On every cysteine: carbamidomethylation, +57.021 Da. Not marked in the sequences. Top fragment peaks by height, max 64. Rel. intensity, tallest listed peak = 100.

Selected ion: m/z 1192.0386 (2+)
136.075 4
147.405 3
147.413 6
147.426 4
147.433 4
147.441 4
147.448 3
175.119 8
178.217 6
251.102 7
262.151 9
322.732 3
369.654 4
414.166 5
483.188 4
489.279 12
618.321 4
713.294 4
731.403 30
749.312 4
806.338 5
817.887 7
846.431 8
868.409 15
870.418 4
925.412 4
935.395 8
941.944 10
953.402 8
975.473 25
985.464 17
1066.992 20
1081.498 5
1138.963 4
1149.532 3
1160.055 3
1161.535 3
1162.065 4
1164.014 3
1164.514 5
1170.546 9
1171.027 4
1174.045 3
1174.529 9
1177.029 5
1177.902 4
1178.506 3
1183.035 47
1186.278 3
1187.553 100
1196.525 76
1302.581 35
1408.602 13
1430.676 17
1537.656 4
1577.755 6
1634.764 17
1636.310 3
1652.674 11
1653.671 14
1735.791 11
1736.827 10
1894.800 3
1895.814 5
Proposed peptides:
  SYYSFTGFKDPDEDLEQVSR | almost certain
PTMs: none | Precursor mass error: -1.1 ppm | Bonds covered: 16 of 19 | Stretches of unproven order: S1-Y2, P11-D12, Q17-V18
Fragment assignments:
mz,ion
136.08,imm(Y)
175.12,y1
251.10,b2
262.15,y2
414.17,b3
483.19,b4-H2O
489.28,y4
618.32,y5
731.40,y6
749.31,b6
806.34,b7
817.89,y14++
846.43,y7
868.41,y15++
925.41,a8
935.40,b8-H2O
941.94,y16++
953.40,b8
975.47,y8
985.46,y17++
1066.99,y18++
1081.50,b9
1178.51,b10-H2O
1183.04,p-H2O++
1187.55,y10
1196.53,b10
1302.58,y11
1408.60,b12
1430.68,y12
1537.66,b13
1577.76,y13
1634.76,y14
1652.67,b14
1653.67,b14 isotope
1894.80,b16
1895.81,b16 isotope

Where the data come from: The sample: run type: standard. Ion dissociation was performed by HCD. The sample consists of synthetic peptides.